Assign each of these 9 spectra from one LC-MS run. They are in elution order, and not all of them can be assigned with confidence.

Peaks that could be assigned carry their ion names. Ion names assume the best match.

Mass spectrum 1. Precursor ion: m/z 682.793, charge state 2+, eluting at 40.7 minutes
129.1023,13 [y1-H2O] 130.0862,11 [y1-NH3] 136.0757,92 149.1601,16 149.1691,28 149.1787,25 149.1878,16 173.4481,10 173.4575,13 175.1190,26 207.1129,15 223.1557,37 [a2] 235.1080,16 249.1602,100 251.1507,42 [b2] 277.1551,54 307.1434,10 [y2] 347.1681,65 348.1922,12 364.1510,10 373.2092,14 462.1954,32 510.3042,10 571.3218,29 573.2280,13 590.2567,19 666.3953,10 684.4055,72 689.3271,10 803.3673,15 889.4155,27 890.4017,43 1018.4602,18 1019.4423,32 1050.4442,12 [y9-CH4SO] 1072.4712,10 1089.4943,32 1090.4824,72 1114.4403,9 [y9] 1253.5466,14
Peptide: HLTESVDEM[+15.9949]C[+57.0215]K
Probability: 60%
Other possibilities: other 40%
Looks chimeric with: IYAESNVQNGDR, 2+, precursor 683.32. Ions: y1 175.1190, b2 277.1551, y3 347.1681, b3 348.1922, y8 889.4155, y9 1018.4602, y10 1089.4943

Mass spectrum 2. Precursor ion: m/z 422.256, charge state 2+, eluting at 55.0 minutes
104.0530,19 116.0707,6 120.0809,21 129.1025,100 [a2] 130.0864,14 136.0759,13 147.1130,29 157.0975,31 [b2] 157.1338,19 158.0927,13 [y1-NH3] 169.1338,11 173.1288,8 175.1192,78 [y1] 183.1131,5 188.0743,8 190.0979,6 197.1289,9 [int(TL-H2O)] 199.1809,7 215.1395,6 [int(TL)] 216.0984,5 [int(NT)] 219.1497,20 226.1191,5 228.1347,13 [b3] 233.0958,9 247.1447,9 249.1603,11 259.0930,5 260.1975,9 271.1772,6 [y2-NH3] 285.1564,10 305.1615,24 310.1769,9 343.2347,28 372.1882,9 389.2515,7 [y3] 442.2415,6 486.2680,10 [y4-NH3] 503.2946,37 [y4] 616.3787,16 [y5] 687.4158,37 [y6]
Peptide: GVAINTLR
Probability: 99%
Mods: none | Taxon: Fusobacterium nucleatum | Order not fixed by the main ion series: G1-V2, T6-L7

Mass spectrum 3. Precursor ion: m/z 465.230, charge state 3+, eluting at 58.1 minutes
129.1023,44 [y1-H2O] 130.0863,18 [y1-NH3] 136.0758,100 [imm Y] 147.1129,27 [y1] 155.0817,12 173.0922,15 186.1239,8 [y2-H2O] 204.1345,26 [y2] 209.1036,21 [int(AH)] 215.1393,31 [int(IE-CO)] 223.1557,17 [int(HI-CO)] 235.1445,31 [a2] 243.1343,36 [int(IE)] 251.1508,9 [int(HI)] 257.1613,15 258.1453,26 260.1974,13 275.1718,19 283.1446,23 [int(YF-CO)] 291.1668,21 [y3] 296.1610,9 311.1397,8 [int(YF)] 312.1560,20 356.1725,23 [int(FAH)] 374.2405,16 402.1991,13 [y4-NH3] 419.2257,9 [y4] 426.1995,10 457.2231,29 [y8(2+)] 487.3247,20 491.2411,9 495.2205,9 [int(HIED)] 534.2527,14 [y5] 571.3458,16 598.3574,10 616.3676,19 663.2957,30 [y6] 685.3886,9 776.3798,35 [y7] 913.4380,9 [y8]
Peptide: VYFAHIEDQSGK
Probability: 99%
Mods: none | Taxon: Fusobacterium nucleatum | Order not fixed by the main ion series: V1-A4

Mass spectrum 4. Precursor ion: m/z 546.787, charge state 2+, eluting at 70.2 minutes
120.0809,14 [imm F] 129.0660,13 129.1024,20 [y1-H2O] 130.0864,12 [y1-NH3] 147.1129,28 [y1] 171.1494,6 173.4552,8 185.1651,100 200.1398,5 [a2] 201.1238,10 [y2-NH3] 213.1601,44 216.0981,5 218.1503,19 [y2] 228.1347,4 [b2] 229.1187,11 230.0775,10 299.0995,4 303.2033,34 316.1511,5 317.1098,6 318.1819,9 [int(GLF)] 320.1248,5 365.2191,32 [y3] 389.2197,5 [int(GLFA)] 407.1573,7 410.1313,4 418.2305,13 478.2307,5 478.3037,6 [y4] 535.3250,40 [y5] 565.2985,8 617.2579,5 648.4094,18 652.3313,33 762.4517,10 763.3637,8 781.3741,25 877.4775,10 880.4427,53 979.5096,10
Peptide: K[+42.0106]GDTNGLFAK
Probability: 55%
Other possibilities: [+42.0106]-KGDTNGLFAK 45%
The site of the modification is ambiguous.
Taxon: Fusobacterium nucleatum
Looks chimeric with: IVVESFDGVK, 2+, precursor 546.80. Ions: b2 213.1601, y3 303.2033, y4 418.2305, y5 565.2985, y6 652.3313, y7 781.3741, y8 880.4427, y9 979.5096

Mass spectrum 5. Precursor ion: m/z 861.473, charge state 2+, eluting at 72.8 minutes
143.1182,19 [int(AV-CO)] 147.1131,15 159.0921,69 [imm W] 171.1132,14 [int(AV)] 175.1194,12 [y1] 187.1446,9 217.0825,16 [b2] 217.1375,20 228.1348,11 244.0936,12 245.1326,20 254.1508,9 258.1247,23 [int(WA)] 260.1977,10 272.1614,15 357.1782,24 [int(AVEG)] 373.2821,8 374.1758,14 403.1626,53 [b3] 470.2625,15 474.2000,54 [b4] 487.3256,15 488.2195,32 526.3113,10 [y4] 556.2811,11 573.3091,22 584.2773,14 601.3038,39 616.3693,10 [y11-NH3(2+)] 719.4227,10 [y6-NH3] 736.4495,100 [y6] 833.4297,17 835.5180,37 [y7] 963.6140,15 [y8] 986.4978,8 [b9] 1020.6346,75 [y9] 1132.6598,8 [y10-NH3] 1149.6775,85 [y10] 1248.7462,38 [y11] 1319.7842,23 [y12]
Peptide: SEWAVEGKVPLHTLR
Probability: 99%
Mods: none | Taxon: Fusobacterium nucleatum | Order not fixed by the main ion series: S1-E2, P10-L11, H12-L14

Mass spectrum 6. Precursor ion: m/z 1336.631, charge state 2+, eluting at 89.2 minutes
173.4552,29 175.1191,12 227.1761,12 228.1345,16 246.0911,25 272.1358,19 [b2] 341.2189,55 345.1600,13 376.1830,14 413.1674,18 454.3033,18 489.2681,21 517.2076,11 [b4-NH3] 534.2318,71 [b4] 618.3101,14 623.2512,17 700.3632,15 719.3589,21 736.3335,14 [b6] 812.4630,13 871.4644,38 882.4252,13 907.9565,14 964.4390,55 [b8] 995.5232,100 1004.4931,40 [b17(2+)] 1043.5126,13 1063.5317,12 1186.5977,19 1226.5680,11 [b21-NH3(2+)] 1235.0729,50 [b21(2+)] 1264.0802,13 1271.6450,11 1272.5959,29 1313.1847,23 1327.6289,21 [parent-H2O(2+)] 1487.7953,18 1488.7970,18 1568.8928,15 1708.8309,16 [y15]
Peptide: RDFDTTLDLTQIRPYGDTMNDGK
Probability: 90%
Mods: none | Taxon: Fusobacterium nucleatum | Order not fixed by the main ion series: R1-D2, F3-D4, L7-D8, L9-D17, T18-D21, G22-K23

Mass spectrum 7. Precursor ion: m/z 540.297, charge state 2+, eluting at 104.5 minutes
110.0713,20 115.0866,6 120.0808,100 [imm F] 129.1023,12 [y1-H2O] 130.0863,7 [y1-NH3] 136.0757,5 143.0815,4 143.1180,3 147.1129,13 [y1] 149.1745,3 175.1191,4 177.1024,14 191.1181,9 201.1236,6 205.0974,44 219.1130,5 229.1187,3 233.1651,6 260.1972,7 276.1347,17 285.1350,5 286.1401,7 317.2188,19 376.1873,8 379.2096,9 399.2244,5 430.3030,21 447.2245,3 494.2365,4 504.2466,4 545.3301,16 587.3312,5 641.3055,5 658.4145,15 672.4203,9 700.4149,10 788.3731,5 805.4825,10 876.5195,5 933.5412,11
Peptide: KTNFSIQNK
Probability: 60%
Other possibilities: other 40%
Looks chimeric with: FGAFIDIGLK, 2+, precursor 540.81. Ions: b2 205.0974, y2 260.1972, b3 276.1347, y3 317.2188, y4 430.3030, y5 545.3301, y6 658.4145, y7 805.4825, y8 876.5195, y9 933.5412

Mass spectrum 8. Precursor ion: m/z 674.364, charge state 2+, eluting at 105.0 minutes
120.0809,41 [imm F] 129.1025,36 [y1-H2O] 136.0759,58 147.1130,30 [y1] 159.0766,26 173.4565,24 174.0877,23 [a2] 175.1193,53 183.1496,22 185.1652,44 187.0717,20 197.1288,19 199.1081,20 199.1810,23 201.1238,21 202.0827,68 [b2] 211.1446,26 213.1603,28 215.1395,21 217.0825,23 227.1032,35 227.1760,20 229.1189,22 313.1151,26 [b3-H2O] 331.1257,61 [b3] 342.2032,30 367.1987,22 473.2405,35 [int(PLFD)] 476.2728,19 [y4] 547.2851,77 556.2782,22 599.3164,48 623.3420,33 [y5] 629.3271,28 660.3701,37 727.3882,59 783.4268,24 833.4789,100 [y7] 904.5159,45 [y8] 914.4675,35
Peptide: NSELAPLFDTLK
Probability: 99%
Mods: none | Taxon: Fusobacterium nucleatum | Order not fixed by the main ion series: N1-S2, P6-L7, D9-L11

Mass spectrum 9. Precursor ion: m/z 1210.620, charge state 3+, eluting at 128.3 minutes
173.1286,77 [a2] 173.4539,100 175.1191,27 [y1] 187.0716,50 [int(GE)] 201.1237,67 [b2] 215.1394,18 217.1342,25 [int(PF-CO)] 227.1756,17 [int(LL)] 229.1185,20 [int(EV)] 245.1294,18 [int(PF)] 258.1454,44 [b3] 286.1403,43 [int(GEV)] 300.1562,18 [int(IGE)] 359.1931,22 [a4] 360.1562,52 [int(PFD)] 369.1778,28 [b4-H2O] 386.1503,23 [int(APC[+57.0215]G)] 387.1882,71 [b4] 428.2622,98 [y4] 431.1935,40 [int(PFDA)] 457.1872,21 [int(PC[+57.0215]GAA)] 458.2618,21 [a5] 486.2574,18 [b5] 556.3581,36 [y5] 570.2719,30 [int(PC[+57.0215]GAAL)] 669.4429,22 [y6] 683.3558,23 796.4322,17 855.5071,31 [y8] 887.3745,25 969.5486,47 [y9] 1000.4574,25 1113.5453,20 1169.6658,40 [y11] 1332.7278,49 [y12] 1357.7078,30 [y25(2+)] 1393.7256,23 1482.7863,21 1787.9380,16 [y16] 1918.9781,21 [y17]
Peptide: SIGEVPFDAPC[+57.0215]GAALLLMNNNIYSINGEIKPGVR
Probability: 90%
Mods: carbamidomethylation on C11 | Taxon: Fusobacterium nucleatum | Order not fixed by the main ion series: S1-I2, P6-A9, P10-L17, N19-I22, S24-I25, G27-E28, P31-V33

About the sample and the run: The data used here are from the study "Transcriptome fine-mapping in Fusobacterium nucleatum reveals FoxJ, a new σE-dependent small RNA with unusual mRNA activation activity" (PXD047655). The biological material was derived from Fusobacterium nucleatum subsp. nucleatum ATCC 23726. Sample details: strain: ATCC 23726; material: cells; genome: NZ_CP028109.1. enzyme=trypsin. Instrument: Orbitrap Fusion, HCD.